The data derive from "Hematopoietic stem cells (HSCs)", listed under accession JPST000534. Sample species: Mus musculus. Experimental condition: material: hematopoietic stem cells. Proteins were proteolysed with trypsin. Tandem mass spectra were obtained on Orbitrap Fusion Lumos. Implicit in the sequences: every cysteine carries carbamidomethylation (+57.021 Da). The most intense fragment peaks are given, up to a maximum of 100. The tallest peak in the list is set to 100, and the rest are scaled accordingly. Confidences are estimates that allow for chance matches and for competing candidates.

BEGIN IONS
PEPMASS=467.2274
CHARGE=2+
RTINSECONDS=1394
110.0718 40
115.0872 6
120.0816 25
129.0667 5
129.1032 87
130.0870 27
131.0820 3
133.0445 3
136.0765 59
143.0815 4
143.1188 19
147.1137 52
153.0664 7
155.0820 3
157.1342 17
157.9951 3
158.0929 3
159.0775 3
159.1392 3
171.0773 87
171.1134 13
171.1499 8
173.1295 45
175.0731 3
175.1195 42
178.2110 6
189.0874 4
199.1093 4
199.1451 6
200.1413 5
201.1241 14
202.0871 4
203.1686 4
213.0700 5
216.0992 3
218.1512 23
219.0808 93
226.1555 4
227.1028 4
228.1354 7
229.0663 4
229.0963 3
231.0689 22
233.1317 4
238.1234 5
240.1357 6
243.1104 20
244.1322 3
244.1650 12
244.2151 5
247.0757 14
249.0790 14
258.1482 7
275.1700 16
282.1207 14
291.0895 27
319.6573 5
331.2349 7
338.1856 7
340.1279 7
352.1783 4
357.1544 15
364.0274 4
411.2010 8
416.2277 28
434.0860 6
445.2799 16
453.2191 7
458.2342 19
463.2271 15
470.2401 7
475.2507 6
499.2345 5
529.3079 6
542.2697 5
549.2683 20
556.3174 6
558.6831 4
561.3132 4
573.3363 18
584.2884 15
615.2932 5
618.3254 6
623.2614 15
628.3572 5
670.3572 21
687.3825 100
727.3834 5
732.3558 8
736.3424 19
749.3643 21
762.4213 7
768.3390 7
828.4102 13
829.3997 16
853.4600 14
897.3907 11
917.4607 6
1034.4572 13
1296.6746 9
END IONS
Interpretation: DMNQNLAK
ID confidence: 99%
Calculated monoisotopic mass: 932.4386 Da | Error: +1.8 ppm | Share of listed intensity explained: 35% | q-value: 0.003 | Source protein: Monofunctional C1-tetrahydrofolate synthase, mitochondrial (Mthfd1l, Q3V3R1) | Organism: Mus musculus | Neutral mass: 932.440 Da | Residues the ladder does not order: D1-M2
Peak identities: 129.1032 y1-H2O; 130.0870 y1-NH3; 147.1137 y1; 200.1413 y2-H2O; 201.1241 y2-NH3; 218.1512 y2; 219.0808 a2; 229.0663 b2-H2O; 247.0757 b2; 331.2349 y3; 357.1544 int NQN; 445.2799 y4; 470.2401 int NQNL; 556.3174 y5-NH3; 573.3363 y5; 670.3572 y6-NH3; 687.3825 y6